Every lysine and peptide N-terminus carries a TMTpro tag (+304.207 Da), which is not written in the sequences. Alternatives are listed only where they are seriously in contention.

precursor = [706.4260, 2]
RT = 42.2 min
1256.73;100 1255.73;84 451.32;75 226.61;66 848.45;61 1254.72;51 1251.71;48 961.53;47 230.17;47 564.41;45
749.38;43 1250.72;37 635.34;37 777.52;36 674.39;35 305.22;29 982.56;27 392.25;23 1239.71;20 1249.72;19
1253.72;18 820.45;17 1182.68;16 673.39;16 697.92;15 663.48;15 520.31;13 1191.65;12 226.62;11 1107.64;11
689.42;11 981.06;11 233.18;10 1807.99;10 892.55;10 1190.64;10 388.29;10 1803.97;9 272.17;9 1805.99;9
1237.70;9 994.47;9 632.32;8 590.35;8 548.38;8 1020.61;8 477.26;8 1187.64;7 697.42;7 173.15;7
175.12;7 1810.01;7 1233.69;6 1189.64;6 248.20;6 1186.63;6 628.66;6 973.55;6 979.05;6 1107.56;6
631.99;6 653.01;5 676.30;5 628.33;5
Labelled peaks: 451.32 -> y1, 564.41 -> y2, 663.48 -> y3, 777.52 -> y4, 892.55 -> y5, 1020.61 -> y6, 392.25 -> b1, 520.31 -> b2, 635.34 -> b3, 749.38 -> b4, 848.45 -> b5, 961.53 -> b6, 820.45 -> a5, 697.42 -> parent-H2O++, 697.92 -> parent-NH3++, 305.22 -> tag ion
Peptide candidates:
* SQDNVIK 0.99
Modifications: only the fixed ones
Molecular formula: C49[13C]14H108N12[15N]4O19
Precursor error: +3.3 ppm
Cleavages seen: 6 of 6
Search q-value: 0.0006
Source protein: Exportin-2 (Cse1l, Q9ERK4)
Organism: Mus musculus
Observed mass: 1410.837 Da

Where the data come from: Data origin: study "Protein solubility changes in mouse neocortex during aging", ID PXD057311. The material is from Mus musculus. Recorded for this sample: run type: fraction series; material: neocortex; fraction: basic pH fraction 64. The peptides result from digestion with trypsin. MS2 spectra: HCD, acquired on Orbitrap Exploris 480.